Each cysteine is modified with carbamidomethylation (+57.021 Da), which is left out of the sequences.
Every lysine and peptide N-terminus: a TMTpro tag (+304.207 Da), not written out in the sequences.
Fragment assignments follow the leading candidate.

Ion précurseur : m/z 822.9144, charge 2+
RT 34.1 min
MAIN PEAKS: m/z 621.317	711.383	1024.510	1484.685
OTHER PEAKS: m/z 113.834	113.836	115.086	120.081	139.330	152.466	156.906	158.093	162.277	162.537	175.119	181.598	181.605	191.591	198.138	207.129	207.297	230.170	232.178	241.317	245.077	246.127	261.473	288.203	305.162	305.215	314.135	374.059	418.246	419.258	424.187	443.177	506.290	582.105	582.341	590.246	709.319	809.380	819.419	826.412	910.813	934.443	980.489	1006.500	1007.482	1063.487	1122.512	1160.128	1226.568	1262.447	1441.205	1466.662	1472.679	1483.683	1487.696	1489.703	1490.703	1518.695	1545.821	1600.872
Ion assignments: 175.12 [y1+] | 288.20 [y2+] | 582.34 [y4+] | 711.38 [y5+] | 826.41 [y6+] | 1024.51 [y8+] | 1226.57 [y10+] | 419.26 [b1+] | 506.29 [b2+] | 621.32 [b3+] | 819.42 [b5+] | 934.44 [b6+] | 1063.49 [b7+] | 158.09 [y1-NH3+] | 418.25 [y3-NH3+] | 809.38 [y6-NH3+] | 1006.50 [y8-H2O+] | 1007.48 [y8-NH3+] | 1122.51 [y9-NH3+] | 245.08 [int DE] | 314.14 [int DPT] | 424.19 [int EFF] | 443.18 [int PTDE] | 590.25 [int PTDEF] | 120.08 [immonium F] | 305.22 [cleaved tag]
Sequence: NSDPTDEFFLR (99%)
PTMs: only the fixed ones; Elemental formula: C67[13C]7H110N16[15N]2O24; Share of listed intensity explained: 62%; Cleavages seen: 8 of 10; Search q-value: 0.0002; Protein match: Collagen alpha-3(VI) chain (Col6a3, E9PWQ3); Precursor neutral mass: 1643.814 Da; Order not fixed by the main ion series: P4-T5

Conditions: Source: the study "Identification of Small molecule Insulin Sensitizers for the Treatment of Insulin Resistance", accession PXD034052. The specimen is from Mus musculus. Sample conditions: multiplex: pooled TMTpro-16plex channels of mixed experimental conditions. Cleaved with trypsin. Acquired on Orbitrap Eclipse with HCD.